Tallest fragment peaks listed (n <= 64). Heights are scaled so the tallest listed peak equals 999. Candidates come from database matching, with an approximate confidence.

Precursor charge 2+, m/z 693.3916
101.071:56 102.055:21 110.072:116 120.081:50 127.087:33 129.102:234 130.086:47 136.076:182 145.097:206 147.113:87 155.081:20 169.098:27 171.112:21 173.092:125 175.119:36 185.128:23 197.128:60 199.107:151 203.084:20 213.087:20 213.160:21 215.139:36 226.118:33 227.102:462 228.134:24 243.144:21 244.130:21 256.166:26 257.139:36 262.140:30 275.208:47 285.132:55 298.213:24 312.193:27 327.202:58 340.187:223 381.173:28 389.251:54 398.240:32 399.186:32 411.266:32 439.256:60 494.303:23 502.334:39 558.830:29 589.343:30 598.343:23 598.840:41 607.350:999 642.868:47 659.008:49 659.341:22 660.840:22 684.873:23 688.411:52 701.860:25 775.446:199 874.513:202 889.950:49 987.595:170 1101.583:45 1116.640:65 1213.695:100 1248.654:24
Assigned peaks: 102.06 is imm E | 129.10 is y1-H2O | 130.09 is y1-NH3 | 145.10 is a2 | 147.11 is y1 | 155.08 is b2-H2O | 169.10 is internal-AP | 173.09 is b2 | 199.11 is internal-PE-CO | 213.16 is internal-IV | 227.10 is internal-PE | 228.13 is internal-LN | 243.14 is internal-NK | 275.21 is y2 | 340.19 is internal-PEI | 381.17 is b4-H2O | 389.25 is y3 | 399.19 is b4 | 439.26 is internal-PEIV | 494.30 is y8 2+ | 502.33 is y4 | 598.34 is y10-H2O 2+ | 598.84 is y10-NH3 2+ | 607.35 is y10 2+ | 642.87 is y11 2+ | 684.87 is precursor-NH3 2+ | 688.41 is y5 | 775.45 is y6 | 874.51 is y7 | 987.60 is y8 | 1116.64 is y9 | 1213.70 is y10
Interpretation: TAPEIVSWLNKK
Estimated probability: 99%
PTMs: none
Formula: C64H104N16O18
Theoretical neutral mass: 1384.7715 Da
Bonds covered: 11 of 11
Source protein: Protein disulfide-isomerase (NEMVEDRAFT_v1g118540, A7SHH5)
Position in protein: 118-129
Protein's organism: Nematostella vectensis
Precursor neutral mass: 1384.769 Da

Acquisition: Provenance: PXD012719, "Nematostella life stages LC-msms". Organism(s): Nematostella vectensis. Digestion: trypsin. Data were collected with HCD fragmentation on Q Exactive.